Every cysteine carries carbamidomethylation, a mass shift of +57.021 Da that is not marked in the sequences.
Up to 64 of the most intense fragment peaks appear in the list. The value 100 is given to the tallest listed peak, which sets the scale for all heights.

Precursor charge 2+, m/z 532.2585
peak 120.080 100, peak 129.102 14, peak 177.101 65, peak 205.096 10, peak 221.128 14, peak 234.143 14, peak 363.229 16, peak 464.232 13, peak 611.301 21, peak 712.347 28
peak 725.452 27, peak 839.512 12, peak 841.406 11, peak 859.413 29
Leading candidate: GFFTFTESK [0.99]
Precursor mass error: +0.2 ppm
Intensity explained: 82%
Bonds covered: 5 of 8
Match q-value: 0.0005
Peak labels:
peak 120.080 100 <F immonium>, peak 129.102 14 <y1-H2O>, peak 177.101 65 <a2>, peak 205.096 10 <b2>, peak 221.128 14 <n/a>, peak 234.143 14 <y2>, peak 363.229 16 <n/a>, peak 464.232 13 <y4>, peak 611.301 21 <y5>, peak 712.347 28 <y6>
peak 725.452 27 <n/a>, peak 839.512 12 <n/a>, peak 841.406 11 <y7-H2O>, peak 859.413 29 <y7>

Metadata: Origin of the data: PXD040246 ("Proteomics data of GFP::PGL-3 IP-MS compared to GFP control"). Sampled organism(s): Caenorhabditis elegans. Recorded for this sample: material: embryos; treatment: heat stress (26 °C); extract: GFP-Trap immunoprecipitation. Cleaved with trypsin. MS/MS on Orbitrap Exploris 480, fragmentation by HCD.